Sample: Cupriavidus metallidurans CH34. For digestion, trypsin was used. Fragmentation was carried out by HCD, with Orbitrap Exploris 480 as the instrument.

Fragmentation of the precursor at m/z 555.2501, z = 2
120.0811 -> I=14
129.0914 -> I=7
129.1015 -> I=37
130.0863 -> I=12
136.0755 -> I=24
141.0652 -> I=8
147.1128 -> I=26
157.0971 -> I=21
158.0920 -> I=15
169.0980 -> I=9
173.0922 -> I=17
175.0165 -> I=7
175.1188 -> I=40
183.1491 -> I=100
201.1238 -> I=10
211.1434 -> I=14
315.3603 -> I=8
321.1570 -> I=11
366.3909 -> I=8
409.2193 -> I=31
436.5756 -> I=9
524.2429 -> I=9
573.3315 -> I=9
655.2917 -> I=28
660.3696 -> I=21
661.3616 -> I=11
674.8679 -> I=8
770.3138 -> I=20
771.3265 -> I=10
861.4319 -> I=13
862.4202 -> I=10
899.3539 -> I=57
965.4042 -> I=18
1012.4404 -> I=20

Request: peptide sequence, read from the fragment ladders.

The 2+ precursor at m/z 555.2501 corresponds to a neutral mass of 1108.486 Da.

Starting from water plus a proton (19.018), the y series reads from the C-terminus:
y1 175.1188: +156.1010 = R
y3 409.2193: +234.1005 = a mass that would fit A + Y, or F + S, or H + P
y4 524.2429: +115.0236 = D
y5 655.2917: +131.0488 = M
y6 770.3138: +115.0221 = D
y7 899.3539: +129.0401 = E
y8 1012.4404: +113.0865 = L/I
MH+ - last y ion: 97.05 = P

Reading, N- to C-terminus: PLEDMD[234.1005 Da]R (unresolved stretches are given as masses). I and L are not distinguished.

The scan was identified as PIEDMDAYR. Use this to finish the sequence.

234.1005: AY, 234.100 by calculation
Calculated mass 1108.486 Da; observed 1108.486 Da.

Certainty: 0.99
Assignments:
ion	m/z
y1	175.1188
y3	409.2193
y4	524.2429
y5	655.2917
y6	770.3138
y7	899.3539
y8	1012.4404
b2	211.1434
y1-NH3	158.0920
y2-NH3	321.1570
a2	183.1491
Imm-Y	136.0755